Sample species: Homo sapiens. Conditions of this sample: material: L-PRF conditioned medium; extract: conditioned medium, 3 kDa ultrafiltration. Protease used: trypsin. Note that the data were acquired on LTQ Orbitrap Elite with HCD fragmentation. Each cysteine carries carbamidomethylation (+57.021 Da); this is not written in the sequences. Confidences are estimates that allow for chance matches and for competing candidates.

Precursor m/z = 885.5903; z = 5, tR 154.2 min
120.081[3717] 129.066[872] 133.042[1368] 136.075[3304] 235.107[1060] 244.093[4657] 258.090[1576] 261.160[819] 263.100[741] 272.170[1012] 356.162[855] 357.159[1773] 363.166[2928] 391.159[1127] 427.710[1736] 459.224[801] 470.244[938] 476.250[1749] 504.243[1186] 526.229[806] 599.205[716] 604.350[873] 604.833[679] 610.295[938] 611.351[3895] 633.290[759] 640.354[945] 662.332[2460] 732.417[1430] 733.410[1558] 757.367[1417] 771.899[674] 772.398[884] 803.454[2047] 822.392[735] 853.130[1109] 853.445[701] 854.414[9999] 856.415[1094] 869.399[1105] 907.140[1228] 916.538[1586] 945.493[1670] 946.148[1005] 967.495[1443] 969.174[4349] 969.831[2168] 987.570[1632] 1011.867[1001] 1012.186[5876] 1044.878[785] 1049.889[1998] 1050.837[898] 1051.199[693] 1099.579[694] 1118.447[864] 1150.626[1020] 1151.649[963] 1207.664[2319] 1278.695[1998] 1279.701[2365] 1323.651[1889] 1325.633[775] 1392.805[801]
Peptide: (pyro)-QMLCTCLGNGVSCQETAVTQTYGGNSNGEPCVLPFTYNGR
Probability: 60%
Ion assignments: 120.08 [F immonium], 133.04 [C(cam) immonium], 136.08 [Y immonium], 356.16 [b3], 357.16 [int PCV], 427.71 [y7^2], 470.24 [int PCVL], 526.23 [int FTYN], 610.30 [y5], 662.33 [y11^2], 757.37 [y6], 854.41 [y7], 967.50 [y8], 1118.45 [b10], 1323.65 [y11]
Probable second peptide in the scan: AGDFLEANYMNLQRSYTVAIAGYALAQMGRLK/4 at m/z 884.70, with 129.07 [b2], 244.09 [b3], 391.16 [b4], 504.24 [b5], 633.29 [b6], 732.42 [y6], 803.45 [y7], 916.54 [y8], 987.57 [y9], 1207.66 [y11], 1278.70 [y12]